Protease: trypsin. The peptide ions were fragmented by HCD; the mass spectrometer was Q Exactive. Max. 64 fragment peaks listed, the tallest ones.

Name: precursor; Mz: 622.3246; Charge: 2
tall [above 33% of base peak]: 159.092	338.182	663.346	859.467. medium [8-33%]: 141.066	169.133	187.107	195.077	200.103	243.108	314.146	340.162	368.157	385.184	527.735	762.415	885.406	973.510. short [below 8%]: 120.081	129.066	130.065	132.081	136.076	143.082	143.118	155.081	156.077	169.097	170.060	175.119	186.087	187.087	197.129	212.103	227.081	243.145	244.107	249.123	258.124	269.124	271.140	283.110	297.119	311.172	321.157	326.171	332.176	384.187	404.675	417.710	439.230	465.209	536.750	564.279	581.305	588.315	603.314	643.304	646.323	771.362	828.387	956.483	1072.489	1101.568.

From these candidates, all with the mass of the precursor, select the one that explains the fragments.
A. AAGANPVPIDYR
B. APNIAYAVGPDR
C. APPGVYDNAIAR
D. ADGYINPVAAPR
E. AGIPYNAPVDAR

A, sequence AAGANPVPIDYR. Totals of matched b and y ions: 12 for A, 2 for B, 3 for C, 1 for D and 2 for E.

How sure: high
Ion assignments: internal AG (129.066) | Y immonium (136.076) | b2 (143.082) | internal PV-CO (169.133) | y1 (175.119) | internal AN (186.087) | internal PV (197.129) | b3 (200.103) | internal NP (212.103) | internal GAN (243.108) | a4 (243.145) | b4 (271.140) | internal NPV (311.172) | internal AGAN (314.146) | y2-NH3 (321.157) | internal PID (326.171) | y2 (338.182) | internal GANP (340.162) | b5-NH3 (368.157) | b5 (385.184) | b6-NH3 (465.209) | b7-NH3 (564.279) | b7 (581.305) | y5-NH3 (646.323) | y5 (663.346) | y6 (762.415) | y7 (859.467) | y8-NH3 (956.483) | y8 (973.510) | y10 (1101.568)